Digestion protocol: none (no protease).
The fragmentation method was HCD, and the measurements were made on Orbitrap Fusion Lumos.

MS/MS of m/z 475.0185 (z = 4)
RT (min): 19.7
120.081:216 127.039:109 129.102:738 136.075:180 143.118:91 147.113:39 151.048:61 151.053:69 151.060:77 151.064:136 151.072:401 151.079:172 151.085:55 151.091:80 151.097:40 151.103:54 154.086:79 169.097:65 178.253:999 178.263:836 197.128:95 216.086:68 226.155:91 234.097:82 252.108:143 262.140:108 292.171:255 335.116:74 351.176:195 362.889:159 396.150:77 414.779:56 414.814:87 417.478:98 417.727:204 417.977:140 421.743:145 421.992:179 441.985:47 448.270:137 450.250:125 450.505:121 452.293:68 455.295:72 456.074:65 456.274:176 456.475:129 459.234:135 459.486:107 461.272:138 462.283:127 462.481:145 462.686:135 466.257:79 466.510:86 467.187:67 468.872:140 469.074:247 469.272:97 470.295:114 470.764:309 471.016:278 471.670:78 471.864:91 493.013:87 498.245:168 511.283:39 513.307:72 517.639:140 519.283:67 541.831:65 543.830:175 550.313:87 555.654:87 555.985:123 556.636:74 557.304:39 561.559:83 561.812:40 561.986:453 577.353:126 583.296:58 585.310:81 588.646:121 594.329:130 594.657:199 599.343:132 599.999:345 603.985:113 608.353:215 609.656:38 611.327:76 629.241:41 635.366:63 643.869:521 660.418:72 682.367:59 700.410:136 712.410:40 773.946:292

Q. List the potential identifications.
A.
1) VNHFIAEFKRKHKKD (99%)

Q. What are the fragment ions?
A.
643.869  y10²⁺
561.986  y13³⁺
599.999  y14³⁺
470.764  p-NH3⁴⁺
773.946  y12²⁺
471.016  p-NH3⁴⁺ 13C
120.081  immonium F
608.353  y9²⁺
351.176  b3
421.992  y13⁴⁺ 13C
543.830  y8²⁺
498.245  b4
362.889  y8³⁺
421.743  y13⁴⁺
700.410  y11²⁺
599.343  y9-H2O²⁺
450.250  y14⁴⁺
450.505  y14⁴⁺ 13C
470.295  y7²⁺
262.140  y2
611.327  b5
682.367  b6